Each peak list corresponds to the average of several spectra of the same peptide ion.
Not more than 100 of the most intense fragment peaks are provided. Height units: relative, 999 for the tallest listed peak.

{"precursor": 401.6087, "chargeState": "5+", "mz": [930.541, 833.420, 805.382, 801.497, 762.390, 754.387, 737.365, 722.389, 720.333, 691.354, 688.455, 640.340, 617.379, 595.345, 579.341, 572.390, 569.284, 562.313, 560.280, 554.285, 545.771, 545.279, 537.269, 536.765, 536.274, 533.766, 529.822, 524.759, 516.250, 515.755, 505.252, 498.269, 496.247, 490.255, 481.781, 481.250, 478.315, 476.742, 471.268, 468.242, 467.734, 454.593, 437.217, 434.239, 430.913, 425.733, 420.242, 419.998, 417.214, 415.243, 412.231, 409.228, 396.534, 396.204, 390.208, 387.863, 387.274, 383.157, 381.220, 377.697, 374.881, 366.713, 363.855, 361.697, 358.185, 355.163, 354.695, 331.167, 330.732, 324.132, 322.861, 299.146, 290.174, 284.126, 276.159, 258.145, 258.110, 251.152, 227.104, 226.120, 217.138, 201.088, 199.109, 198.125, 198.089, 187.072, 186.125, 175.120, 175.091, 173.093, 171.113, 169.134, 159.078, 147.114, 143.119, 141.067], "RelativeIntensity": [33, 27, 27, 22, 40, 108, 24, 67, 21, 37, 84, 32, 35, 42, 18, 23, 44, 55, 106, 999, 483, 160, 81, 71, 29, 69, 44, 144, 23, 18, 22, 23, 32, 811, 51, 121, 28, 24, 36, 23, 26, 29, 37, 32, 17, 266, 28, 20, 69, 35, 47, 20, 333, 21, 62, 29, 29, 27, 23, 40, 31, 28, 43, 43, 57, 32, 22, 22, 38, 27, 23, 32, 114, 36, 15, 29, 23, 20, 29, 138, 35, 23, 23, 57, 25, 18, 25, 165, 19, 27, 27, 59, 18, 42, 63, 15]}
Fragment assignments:
- y1 +K, 147.114
- y2 +E, 276.159
- y4 +FN, 537.269
- y6 +GK, 722.389
- y6^2+, 361.697
- y8^2+ +TE, 476.742
- y9^2+ +G, 505.252
- y10^2+ +G, 533.766
- y11^2+ +A, 569.284
- b3 +NSR, 358.185
- b4 +I, 471.268
- b7 +PEG, 754.387
- b7^2+, 377.697
- b8^2+ +L, 434.239
- b10^2+ +AG, 498.269
- y2-H2O, 258.145
- y7-H2O, 833.420
- y7-H2O^2+, 417.214
- y8-H2O^2+, 467.734
- y9-H2O^2+, 496.247
- y10-H2O^2+, 524.759
- y11-H2O^2+, 560.280
- b7-NH3, 737.365
- PEG internal, 284.126
- PEGLA internal, 468.242
Suggested sequence: NSRIPEGLAGGTEGKFNEK (high, 99%)
Formula: C85H138N26O30 | Theoretical neutral mass: 2003.0072 Da | From protein: Ferrienterobactin receptor (fepA, P05825) | Location: 336-354 | Residues whose order the peaks leave open: N1-R3, P5-G7, T12-E13, G14-K15, F16-N17

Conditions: The analysed material came from Escherichia coli. The data were collected using HCD fragmentation.